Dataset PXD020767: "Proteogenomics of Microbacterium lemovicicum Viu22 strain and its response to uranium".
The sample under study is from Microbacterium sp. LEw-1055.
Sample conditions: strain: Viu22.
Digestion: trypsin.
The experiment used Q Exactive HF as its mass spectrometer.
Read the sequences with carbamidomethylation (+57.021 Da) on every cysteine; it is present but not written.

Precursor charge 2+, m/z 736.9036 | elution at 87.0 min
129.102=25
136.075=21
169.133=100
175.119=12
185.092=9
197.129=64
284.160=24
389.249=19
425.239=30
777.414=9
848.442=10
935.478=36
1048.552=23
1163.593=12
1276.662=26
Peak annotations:
y(1)	175.119
y(3)	389.249
y(7)	777.414
y(8)	848.442
y(9)	935.478
y(10)	1048.552
y(11)	1163.593
y(12)	1276.662
b(2)	197.129
b(4)	425.239
a(2)	169.133
Peptide: PVLDLSASSVDLTR
Confidence: 99%
Modifications: none
Formula: C63H109N17O23
Calculated monoisotopic mass: 1471.7882 Da
Share of listed intensity explained: 81%
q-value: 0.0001
Neutral mass: 1471.793 Da
Order not shown by the fragments: P1-V2, S8-D11, L12-T13